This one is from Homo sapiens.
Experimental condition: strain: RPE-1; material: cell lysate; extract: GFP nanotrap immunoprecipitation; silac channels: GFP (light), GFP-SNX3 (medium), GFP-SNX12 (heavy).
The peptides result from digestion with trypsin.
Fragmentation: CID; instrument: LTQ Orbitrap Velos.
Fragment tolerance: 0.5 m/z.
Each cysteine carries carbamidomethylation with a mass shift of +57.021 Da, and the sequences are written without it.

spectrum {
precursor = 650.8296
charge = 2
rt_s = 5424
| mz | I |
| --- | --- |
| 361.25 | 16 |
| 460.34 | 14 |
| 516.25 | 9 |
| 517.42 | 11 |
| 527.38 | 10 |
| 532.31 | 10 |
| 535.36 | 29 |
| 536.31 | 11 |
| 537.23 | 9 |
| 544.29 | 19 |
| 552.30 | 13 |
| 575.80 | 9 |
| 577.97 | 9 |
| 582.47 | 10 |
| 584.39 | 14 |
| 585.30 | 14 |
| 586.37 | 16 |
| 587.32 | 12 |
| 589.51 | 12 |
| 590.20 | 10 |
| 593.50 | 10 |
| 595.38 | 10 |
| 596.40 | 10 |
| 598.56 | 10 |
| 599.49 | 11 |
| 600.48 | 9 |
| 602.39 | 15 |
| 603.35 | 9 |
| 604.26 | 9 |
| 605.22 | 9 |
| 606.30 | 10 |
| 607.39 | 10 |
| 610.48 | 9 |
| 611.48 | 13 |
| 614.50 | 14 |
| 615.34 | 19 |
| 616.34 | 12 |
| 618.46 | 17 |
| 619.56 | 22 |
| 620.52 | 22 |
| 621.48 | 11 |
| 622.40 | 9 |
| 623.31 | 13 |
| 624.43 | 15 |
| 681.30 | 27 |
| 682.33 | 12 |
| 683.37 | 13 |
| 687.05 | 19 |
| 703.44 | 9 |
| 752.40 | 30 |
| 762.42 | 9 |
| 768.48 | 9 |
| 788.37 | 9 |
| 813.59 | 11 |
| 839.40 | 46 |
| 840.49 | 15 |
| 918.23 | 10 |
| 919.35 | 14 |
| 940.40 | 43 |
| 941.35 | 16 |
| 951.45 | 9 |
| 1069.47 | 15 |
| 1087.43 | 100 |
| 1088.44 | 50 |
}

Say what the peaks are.
552.30: y4, 681.30: y5, 752.40: y6, 839.40: y7, 940.40: y8, 1087.43: y9, 544.29: y9^2+, 361.25: b3, 1069.47: y9-H2O, 682.33: y5 iso1, 840.49: y7 iso1, 941.35: y8 iso1, 1088.44: y9 iso1

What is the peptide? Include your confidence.
1. NVFTSAEELER(+6) - very high, 99%

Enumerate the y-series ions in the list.
y4, y5, y6, y7, y8 and y9.

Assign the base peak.
m/z 1087.43, ion y9, the last 9 residues (FTSAEELER), charge 1+.

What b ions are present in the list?
b3.

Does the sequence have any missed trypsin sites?
No, none.